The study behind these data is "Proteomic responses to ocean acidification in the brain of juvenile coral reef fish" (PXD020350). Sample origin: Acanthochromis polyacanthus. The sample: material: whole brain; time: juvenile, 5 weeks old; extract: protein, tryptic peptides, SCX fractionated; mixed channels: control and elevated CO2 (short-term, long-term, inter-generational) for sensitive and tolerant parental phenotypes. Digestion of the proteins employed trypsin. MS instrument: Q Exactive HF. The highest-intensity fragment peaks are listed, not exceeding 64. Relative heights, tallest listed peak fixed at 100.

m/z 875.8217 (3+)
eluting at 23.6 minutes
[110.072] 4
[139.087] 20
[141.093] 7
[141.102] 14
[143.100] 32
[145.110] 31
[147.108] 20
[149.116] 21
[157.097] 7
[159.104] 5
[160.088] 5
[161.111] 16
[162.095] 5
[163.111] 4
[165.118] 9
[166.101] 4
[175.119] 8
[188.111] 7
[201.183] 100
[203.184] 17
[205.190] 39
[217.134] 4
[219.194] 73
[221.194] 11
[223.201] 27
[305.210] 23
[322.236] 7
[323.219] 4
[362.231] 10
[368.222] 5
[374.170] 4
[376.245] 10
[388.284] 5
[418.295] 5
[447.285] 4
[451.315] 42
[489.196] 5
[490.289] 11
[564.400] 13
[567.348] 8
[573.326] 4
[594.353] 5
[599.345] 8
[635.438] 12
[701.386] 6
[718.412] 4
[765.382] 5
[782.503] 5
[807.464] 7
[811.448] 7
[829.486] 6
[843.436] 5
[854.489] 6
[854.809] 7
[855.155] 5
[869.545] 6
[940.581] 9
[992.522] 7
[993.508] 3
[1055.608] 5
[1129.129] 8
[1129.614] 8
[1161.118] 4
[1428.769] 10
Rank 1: [+304.2054]-GQM[+15.9949]QK[+304.2054]PFEDASFALK[+304.2054]
Reliability: 0.99
Chemical formula: C97[13C]21H189N28[15N]3O33S | Calculated mass: 2624.4400 Da | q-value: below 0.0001 | Source protein: Peptidyl-prolyl cis-trans isomerase (A0A3Q1ELB2) | Position in protein: 121-135 | Precursor neutral mass: 2624.443 Da | Order not shown by the fragments: M3-Q4, P6-E8
What each peak is:
305.21	tag ion
362.23	b1
451.32	y1
490.29	b2
564.40	y2
573.33	b3-64
599.35	b5^2
635.44	y3
701.39	b4-64
765.38	b4
782.50	y4
843.44	b9^2
854.49	p-64^3
869.55	y5
940.58	y6
1055.61	y7
1428.77	y10